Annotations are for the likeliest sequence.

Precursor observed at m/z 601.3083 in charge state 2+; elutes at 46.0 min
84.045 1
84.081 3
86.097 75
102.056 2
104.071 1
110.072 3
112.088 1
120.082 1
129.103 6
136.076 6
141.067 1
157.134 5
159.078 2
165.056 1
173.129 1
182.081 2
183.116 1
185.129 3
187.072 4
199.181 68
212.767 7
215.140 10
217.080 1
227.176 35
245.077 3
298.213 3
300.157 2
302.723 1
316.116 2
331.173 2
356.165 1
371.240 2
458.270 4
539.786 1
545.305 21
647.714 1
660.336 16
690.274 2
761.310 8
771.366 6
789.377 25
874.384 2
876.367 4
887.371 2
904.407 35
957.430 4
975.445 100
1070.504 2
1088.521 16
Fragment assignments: y2 +PV = 215.140 | y3 +R = 371.240 | y4 +S = 458.270 | y5 +S = 545.305 | y6 +D = 660.336 | y7 +E = 789.377 | y8 +D = 904.407 | y9 +A = 975.445 | y10 +L = 1088.521 | b2 +IL = 227.176 | b3 +A = 298.213 | y7-H2O = 771.366 | y8-NH3 = 887.371 | y9-H2O = 957.430 | y10-H2O = 1070.504 | a2 = 199.181 | internal LA-CO = 157.134 | internal AD-CO = 159.078 | internal LA = 185.129 | internal AD = 187.072 | internal DE = 245.077 | internal LAD = 300.157 | internal ADE = 316.116 | internal SSR = 331.173 | Imm-E-H2O = 84.045 | Imm-L/I = 86.097 | Imm-E = 102.056 | Imm-R-NH3 = 112.088
Sequences that fit:
* ILADEDSSRPV - confident
Intensity explained: 89% | Source protein: Fatty acid synthase (FASN, P49327) | Position in protein: 1431-1441 | Protein's organism: Homo sapiens | Stretches of unproven order: P10-V11

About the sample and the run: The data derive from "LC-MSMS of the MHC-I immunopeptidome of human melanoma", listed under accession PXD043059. This one is from Homo sapiens. The sample: extract: MHC class I immunoprecipitated peptides. Enzyme: none (no digestion step). Source instrument: orbitrap.